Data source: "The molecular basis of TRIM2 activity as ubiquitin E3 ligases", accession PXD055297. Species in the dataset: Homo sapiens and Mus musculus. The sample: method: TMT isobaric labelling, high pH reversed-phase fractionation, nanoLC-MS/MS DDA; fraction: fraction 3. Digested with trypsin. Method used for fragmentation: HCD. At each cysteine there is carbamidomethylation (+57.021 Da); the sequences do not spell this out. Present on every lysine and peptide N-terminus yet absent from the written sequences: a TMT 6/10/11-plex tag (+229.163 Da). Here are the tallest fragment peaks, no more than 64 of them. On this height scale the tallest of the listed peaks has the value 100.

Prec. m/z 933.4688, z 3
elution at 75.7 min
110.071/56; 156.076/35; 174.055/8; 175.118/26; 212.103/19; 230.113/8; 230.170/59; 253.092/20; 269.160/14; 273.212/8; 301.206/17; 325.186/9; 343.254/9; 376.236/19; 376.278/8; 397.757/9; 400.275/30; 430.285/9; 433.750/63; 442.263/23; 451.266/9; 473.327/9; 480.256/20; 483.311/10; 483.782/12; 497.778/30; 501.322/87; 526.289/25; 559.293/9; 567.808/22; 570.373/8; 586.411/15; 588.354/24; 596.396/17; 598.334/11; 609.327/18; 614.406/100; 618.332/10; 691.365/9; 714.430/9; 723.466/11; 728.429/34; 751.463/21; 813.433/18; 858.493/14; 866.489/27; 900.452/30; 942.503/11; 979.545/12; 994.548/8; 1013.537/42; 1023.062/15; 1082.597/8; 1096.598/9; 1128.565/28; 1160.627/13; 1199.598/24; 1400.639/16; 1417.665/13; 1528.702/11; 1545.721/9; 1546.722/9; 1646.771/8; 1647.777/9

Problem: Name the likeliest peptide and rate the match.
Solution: AVTLHDQGTTQW(diox)ADLSSQFYLR
Conf.: 0.90
Also possible: -

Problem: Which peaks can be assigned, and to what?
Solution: {"110.07": "immonium H", "175.12": "y1", "212.10": "internal TQ-H2O", "230.11": "internal TQ", "230.17": "cleaved tag", "253.09": "internal HD", "273.21": "a1", "301.21": "b1", "376.24": "b5 2+", "400.28": "b2", "433.75": "b6 2+", "451.27": "y3", "473.33": "a3", "483.31": "b3-H2O", "497.78": "b7 2+", "501.32": "b3", "526.29": "b8 2+", "567.81": "b9-H2O 2+", "586.41": "a4", "596.40": "b4-H2O", "598.33": "y4", "614.41": "b4", "618.33": "b10-H2O 2+", "691.37": "b11 2+", "723.47": "a5", "751.46": "b5", "866.49": "b6", "900.45": "y7", "994.55": "b7", "1013.54": "y8", "1128.57": "y9", "1199.60": "y10", "1400.64": "y11-NH3", "1417.67": "y11", "1528.70": "y12-NH3", "1545.72": "y12", "1546.72": "y12 M+1", "1646.77": "y13", "1647.78": "y13 M+1"}

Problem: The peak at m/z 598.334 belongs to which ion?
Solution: The ion y4 gives the peak at m/z 598.334; it corresponds to the last 4 residues (FYLR), charge 1+.

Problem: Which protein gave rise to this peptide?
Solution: Ubiquitin-like modifier-activating enzyme 1 (Uba1, Q02053, Mus musculus), residues 98 to 119.

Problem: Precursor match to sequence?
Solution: Error in ppm: -1.0 (calculated m/z 933.4697).